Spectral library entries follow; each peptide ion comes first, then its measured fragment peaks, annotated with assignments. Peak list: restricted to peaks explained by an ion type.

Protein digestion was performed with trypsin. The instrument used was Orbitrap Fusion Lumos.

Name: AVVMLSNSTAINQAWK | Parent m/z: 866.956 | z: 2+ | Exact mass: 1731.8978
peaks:
270.182 = 100% b3; 171.113 = 64% b2; 646.330 = 47% y5; 1219.604 = 43% y11; 333.193 = 27% y2
759.415 = 22% y6; 1018.529 = 22% y9; 931.496 = 20% y8; 314.147 = 20% int NQA; 830.451 = 19% y7
231.117 = 19% int VM; 1332.679 = 18% y12; 404.230 = 18% y3; 1132.568 = 16% y10; 401.222 = 16% b4
217.138 = 16% int ML-CO; 203.122 = 15% int VM-CO; 1202.577 = 15% y11-NH3; 243.109 = 14% int NQ; 532.288 = 12% y4
316.169 = 12% y2-NH3; 515.264 = 12% y4-NH3; 1315.659 = 10% y12-NH3; 629.303 = 10% y5-NH3; 147.113 = 9% y1
1463.734 = 8% y13; 344.200 = 8% int VML; 245.132 = 6% int ML; 427.231 = 6% int AINQ; 373.226 = 5% a4
1446.706 = 5% y13-NH3; 202.082 = 5% int SN; 742.382 = 4% y6-NH3; 299.174 = 4% int AIN; 199.144 = 4% int VV
201.124 = 4% int LS
Est. probability: 99%

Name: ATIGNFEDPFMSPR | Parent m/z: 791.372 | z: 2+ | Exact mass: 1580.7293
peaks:
734.366 = 100% y6; 1296.573 = 24% y11; 175.119 = 13% y1; 978.435 = 13% y8; 1125.504 = 11% y9
849.390 = 11% y7; 1239.549 = 7% y10; 637.320 = 7% y5; 359.203 = 6% y3; 272.171 = 5% y2
1279.559 = 4% y11-NH3; 285.156 = 4% int IGN; 255.146 = 4% y2-NH3; 268.166 = 4% b3-H2O
Est. probability: 99%

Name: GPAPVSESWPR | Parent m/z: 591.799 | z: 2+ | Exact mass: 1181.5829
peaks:
957.478 = 100% y8; 761.357 = 52% y6; 1028.515 = 23% y9; 860.431 = 23% y7; 155.082 = 20% b2
169.134 = 12% int PV-CO; 545.283 = 9% y4; 127.087 = 8% a2; 226.119 = 8% b3; 197.128 = 6% int PV
674.324 = 5% y5; 272.172 = 3% y2; 198.125 = 2% a3; 175.119 = 2% y1; 208.108 = 2% b3-H2O
940.455 = 2% y8-NH3; 470.238 = 2% y8-H2O++; 458.251 = 2% y3; 284.161 = 2% int PVS; 169.098 = 2% int PA
743.348 = 1% y6-H2O; 323.171 = 1% b4; 939.466 = 1% y8-H2O; 141.102 = 1% int PA-CO
Est. probability: 99%

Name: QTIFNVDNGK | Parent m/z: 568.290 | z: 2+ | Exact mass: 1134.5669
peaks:
793.385 = 100% y7; 646.315 = 78% y6; 433.204 = 47% y4; 318.177 = 46% y3; 906.467 = 44% y8
120.080 = 43% imm F; 212.103 = 40% b2-H2O; 532.273 = 39% y5; 586.299 = 25% b5-H2O; 204.134 = 22% y2
800.392 = 22% b7-H2O; 262.119 = 22% int FN; 129.102 = 19% y1-H2O; 629.287 = 18% y6-NH3; 416.178 = 17% y4-NH3
325.188 = 16% b3-H2O; 147.113 = 15% y1; 230.114 = 13% b2; 301.151 = 12% y3-NH3; 202.119 = 12% a2
685.366 = 11% b6-H2O; 889.443 = 10% y8-NH3; 971.455 = 9% b9-H2O; 186.124 = 8% y2-H2O; 326.173 = 8% b3-NH3
213.087 = 8% b2-NH3
Est. probability: 99%